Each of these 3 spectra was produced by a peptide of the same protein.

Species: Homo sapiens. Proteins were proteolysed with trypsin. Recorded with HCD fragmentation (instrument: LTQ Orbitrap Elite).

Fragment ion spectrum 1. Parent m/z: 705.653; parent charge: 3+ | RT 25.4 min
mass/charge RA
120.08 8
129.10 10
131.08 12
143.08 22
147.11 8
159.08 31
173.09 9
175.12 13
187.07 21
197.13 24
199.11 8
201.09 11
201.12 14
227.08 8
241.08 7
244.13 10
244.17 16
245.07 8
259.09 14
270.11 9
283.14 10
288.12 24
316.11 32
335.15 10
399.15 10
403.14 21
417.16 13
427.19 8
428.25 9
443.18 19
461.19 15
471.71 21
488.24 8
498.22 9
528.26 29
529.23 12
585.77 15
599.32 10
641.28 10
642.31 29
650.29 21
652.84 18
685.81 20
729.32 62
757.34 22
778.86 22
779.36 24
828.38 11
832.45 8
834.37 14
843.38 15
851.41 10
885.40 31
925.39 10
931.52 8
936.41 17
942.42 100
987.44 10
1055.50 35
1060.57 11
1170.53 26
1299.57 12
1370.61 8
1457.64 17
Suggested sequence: AATGEEVSAEDLGGADLH[Carbamidomethyl]C[Carbamidomethyl]R (probable)
Fragment assignments: 131.08 internal-TG-CO | 143.08 b2 | 159.08 internal-TG | 173.09 internal-AT | 175.12 y1 | 187.07 internal-GE | 201.09 internal-AE | 241.08 internal-EE-H2O | 244.13 b3 | 259.09 internal-EE | 270.11 internal-TGE-H2O | 283.14 b4-H2O | 288.12 internal-TGE | 316.11 internal-GEE | 335.15 y2 | 403.14 internal-SAED | 417.16 internal-TGEE | 471.71 y8++ | 528.26 y9++ | 529.23 y3 | 585.77 y10++ | 641.28 y11-H2O++ | 642.31 y4 | 650.29 y11++ | 685.81 y12++ | 729.32 y13++ | 757.34 y5 | 778.86 y14++ | 779.36 y14++ isotope | 828.38 y6 | 834.37 y15-H2O++ | 843.38 y15++ | 885.40 y7 | 925.39 y8-NH3 | 936.41 y17++ | 942.42 y8 | 1055.50 y9 | 1170.53 y10 | 1299.57 y11 | 1370.61 y12 | 1457.64 y13

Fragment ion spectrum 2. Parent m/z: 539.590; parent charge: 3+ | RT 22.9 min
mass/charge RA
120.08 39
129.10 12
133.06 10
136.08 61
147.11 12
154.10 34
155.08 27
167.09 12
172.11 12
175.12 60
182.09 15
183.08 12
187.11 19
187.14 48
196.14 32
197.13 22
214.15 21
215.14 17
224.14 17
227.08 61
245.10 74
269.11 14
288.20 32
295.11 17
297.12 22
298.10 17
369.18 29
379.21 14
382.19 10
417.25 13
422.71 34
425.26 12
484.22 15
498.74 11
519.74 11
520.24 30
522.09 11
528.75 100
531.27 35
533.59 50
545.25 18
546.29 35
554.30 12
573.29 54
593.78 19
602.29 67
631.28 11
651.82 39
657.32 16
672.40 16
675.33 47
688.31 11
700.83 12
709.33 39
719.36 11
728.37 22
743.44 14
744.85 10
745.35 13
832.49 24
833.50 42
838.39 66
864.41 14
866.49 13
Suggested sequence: QADVFPDRDH[Carbamidomethyl]FGR (probable)
Fragment assignments: 120.08 immonium F | 172.11 a2 | 175.12 y1 | 182.09 b2-H2O | 183.08 b2-NH3 | 297.12 b3-H2O | 298.10 b3-NH3 | 379.21 y3 | 422.71 y6++ | 484.22 internal-PDRD | 519.74 y8-H2O++ | 520.24 y8-NH3++ | 528.75 y8++ | 533.59 parent-H2O+++ | 573.29 y4 | 593.78 y9-NH3++ | 602.29 y9++ | 651.82 y10++ | 688.31 y5 | 709.33 y11++ | 744.85 y12++ | 745.35 y12++ isotope

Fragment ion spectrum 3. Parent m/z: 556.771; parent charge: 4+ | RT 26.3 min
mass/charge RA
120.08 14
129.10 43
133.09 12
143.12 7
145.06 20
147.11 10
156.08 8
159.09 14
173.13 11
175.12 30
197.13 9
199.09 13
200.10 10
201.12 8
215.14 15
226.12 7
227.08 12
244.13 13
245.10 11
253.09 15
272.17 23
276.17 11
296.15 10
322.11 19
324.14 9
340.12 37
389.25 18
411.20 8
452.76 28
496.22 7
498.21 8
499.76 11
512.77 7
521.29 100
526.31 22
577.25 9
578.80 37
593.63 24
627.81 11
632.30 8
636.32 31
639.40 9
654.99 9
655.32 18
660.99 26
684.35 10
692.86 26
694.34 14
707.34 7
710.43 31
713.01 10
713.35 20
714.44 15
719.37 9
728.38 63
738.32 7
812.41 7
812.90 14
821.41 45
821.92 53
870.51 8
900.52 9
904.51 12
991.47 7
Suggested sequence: SGVSDHWALDDHH[Carbamidomethyl]ALHLTR (probable)
Fragment assignments: 145.06 b2 | 159.09 immonium W | 175.12 y1 | 197.13 internal-LT-H2O | 215.14 internal-LT | 226.12 b3-H2O | 244.13 b3 | 253.09 internal-DH | 276.17 y2 | 296.15 internal-HW-CO | 322.11 internal-SDH-H2O | 324.14 internal-HW | 340.12 internal-SDH | 389.25 y3 | 452.76 y7++ | 512.77 y8-NH3++ | 521.29 y8++ | 526.31 y4 | 578.80 y9++ | 593.63 y14+++ | 636.32 y10++ | 639.40 y5 | 660.99 y16+++ | 684.35 y11-NH3++ | 692.86 y11++ | 710.43 y6 | 713.01 y18+++ | 713.35 y18+++ isotope | 719.37 y12-H2O++ | 728.38 y12++ | 812.41 y13-H2O++ | 812.90 y13-NH3++ | 821.41 y13++ | 821.92 y13++ isotope | 904.51 y7

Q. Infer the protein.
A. Methylcrotonoyl-CoA carboxylase beta chain, mitochondrial (MCCC2, Q9HCC0).

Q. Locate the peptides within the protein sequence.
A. QADVFPDRDHFGR (181-193), AATGEEVSAEDLGGADLHCR (249-268), SGVSDHWALDDHHALHLTR (270-288).

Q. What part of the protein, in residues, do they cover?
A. 9% coverage, from 52 of 563 residues.